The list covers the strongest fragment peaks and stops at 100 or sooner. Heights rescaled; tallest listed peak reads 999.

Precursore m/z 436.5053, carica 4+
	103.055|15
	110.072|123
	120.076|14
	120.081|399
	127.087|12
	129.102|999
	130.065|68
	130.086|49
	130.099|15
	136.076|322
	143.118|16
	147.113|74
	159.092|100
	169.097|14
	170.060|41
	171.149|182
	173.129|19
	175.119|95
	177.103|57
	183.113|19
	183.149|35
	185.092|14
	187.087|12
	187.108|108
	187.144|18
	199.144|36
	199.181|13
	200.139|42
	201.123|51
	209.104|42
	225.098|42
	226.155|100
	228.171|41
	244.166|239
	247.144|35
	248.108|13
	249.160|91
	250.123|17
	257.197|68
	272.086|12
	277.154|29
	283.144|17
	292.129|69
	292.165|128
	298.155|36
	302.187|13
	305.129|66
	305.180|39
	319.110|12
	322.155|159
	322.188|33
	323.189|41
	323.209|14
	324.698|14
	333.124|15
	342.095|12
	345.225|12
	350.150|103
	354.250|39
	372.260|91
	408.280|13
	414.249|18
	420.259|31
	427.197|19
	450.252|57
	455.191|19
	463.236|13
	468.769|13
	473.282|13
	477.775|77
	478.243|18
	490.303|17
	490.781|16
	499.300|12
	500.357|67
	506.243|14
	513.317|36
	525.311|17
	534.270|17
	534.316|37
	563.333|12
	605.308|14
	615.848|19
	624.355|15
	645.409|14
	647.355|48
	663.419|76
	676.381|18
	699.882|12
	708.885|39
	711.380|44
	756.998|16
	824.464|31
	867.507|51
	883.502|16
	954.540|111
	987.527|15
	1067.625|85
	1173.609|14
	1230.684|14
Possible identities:
1. VVKWYLSGFYKKPK - favoured, 80%
2. VVKWYISGFYKKPK - outside chance, 20%
Mass alone cannot separate the I and L versions.
Measured neutral mass: 1741.992 Da
Peaks accounted for for the first candidate: {"147.113": "y1 +K", "244.166": "y2 +P", "372.260": "y3 +K", "500.357": "y4 +K", "663.419": "y5 +Y", "867.507": "y7 +GF", "954.540": "y8 +S", "477.775": "y8^2", "1067.625": "y9 +L", "534.316": "y9^2", "1230.684": "y10 +Y", "615.848": "y10^2", "708.885": "y11^2 +W", "199.144": "b2 +VV", "513.317": "b4 +KW", "676.381": "b5 +Y", "129.102": "y1-18", "130.086": "y1-17", "226.155": "y2-18", "354.250": "y3-18", "468.769": "y8-18^2", "525.311": "y9-18^2", "699.882": "y11-18^2", "171.149": "a2", "292.129": "SGF internal", "414.249": "VKW internal", "420.259": "YKK internal", "455.191": "SGFY internal", "463.236": "WYL internal", "478.243": "KWY internal", "120.081": "imm. F", "136.076": "imm. Y", "159.092": "imm. W"}

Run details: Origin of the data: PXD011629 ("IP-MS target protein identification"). Recorded for this sample: material: SDS-PAGE gel band of immunoprecipitate; treatment: immunoprecipitation with monoclonal antibody; extract: antibody pull-down, in-gel digest. The proteins underwent trypsin digestion. Fragmentation: HCD.